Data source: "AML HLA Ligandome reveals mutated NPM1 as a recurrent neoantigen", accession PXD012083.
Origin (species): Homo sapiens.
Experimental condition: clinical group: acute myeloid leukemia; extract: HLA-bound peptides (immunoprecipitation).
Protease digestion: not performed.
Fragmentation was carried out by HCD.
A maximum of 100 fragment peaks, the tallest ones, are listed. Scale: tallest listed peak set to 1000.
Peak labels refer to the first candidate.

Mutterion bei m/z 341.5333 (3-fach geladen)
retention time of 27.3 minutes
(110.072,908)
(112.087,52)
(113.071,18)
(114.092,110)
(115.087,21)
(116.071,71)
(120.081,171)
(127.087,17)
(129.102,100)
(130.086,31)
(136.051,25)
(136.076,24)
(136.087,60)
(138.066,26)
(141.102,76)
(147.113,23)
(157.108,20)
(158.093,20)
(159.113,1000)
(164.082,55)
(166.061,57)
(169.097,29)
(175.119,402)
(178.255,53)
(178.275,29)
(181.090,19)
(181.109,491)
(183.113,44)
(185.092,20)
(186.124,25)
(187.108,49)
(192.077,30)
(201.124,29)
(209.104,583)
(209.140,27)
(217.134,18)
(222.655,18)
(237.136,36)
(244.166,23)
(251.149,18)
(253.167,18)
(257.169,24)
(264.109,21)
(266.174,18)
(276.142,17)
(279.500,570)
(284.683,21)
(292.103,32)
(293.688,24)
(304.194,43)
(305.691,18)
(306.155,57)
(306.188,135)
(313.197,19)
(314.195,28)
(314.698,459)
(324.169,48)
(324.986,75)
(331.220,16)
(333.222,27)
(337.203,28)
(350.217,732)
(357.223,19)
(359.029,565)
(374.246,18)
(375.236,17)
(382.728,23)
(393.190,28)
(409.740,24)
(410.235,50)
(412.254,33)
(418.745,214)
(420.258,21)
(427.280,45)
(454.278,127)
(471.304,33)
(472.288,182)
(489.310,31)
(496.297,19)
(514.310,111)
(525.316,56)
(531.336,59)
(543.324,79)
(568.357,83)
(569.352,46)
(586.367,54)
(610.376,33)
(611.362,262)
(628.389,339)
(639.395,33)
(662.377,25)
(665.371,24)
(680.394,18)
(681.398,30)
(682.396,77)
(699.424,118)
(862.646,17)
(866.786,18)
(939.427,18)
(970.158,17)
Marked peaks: 159.113 is a2 | 110.072 is Imm-H | 350.217 is y6++ | 209.104 is int. HA | 279.500 is y7+++ | 181.109 is int. HA-CO | 314.698 is y5++ | 175.119 is y1 | 628.389 is y5 | 611.362 is y5-NH3 | 418.745 is y7++ | 306.188 is y5-NH3++ | 454.278 is int. PSLR | 699.424 is y6 | 514.310 is y4-NH3 | 682.396 is y6-NH3 | 531.336 is y4 | 306.155 is b3-H2O | 112.087 is Imm-R-NH3 | 410.235 is y7-NH3++ | 187.108 is b2 | 324.169 is b3 | 427.280 is y3-NH3 | 183.113 is int. SL-H2O | 237.136 is int. VH | 610.376 is y5-H2O | 201.124 is int. SL | 169.097 is b2-H2O | 314.195 is y2-NH3 | 393.190 is int. HAPS | 209.140 is int. VH-CO | 257.169 is y4-H2O++ | 409.740 is y7-H2O++ | 185.092 is int. PS | 157.108 is y1-H2O | 158.093 is y1-NH3 | 357.223 is int. SLR | 305.691 is y5-H2O++ | 222.655 is y3++ | 266.174 is y4++ | 331.220 is y2
Best candidate: SVHAPSLRR
ID confidence: secure, 99%
PTMs: none | Chemical formula: C43H75N17O12 | Theoretical neutral mass: 1021.5781 Da | Protein: Aurora kinase B (AURKB, Q96GD4) | Residues the ladder does not order: S1-V2